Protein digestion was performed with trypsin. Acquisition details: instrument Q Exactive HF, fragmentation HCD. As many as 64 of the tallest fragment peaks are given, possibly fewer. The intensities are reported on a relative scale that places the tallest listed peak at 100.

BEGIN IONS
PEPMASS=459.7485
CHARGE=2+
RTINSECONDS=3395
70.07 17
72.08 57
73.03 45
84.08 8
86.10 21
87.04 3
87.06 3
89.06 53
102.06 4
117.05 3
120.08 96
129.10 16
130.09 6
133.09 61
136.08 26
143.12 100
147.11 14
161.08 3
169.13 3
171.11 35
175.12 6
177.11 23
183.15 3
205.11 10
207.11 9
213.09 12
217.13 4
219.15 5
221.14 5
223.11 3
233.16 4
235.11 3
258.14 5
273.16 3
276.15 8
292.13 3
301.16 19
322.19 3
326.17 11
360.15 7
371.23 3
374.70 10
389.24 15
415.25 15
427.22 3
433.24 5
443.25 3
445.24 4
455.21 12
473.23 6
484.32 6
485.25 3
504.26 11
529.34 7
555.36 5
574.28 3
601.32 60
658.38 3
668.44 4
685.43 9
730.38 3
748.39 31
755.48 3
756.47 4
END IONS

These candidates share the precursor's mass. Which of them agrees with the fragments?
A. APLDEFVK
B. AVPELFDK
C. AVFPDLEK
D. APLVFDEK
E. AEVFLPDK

C
The b and y ion matches total 1 for A, 5 for B, 9 for C, 2 for D and 1 for E.

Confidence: almost certain
Annotated peaks:
m/z 70.07: P immonium
m/z 72.08: V immonium
m/z 84.08: K-NH3 immonium
m/z 86.10: L/I immonium
m/z 102.06: E immonium
m/z 120.08: F immonium
m/z 129.10: y1-H2O+
m/z 130.09: y1-NH3+
m/z 143.12: a2+
m/z 147.11: y1+
m/z 171.11: b2+
m/z 213.09: internal PD
m/z 258.14: y2-H2O+
m/z 276.15: y2+
m/z 301.16: y5++
m/z 326.17: internal PDL
m/z 360.15: internal FPD
m/z 371.23: y3-H2O+
m/z 374.70: y6++
m/z 389.24: y3+
m/z 455.21: internal PDLE
m/z 473.23: internal FPDL
m/z 504.26: y4+
m/z 601.32: y5+
m/z 730.38: y6-H2O+
m/z 748.39: y6+
Probably mixed in: YAGVGALIR, charge 2, m/z 460.27; its peaks: y1+ 175.12, b2+ 235.11, b3+ 292.13, y5+ 529.34, y7+ 685.43, y8+ 756.47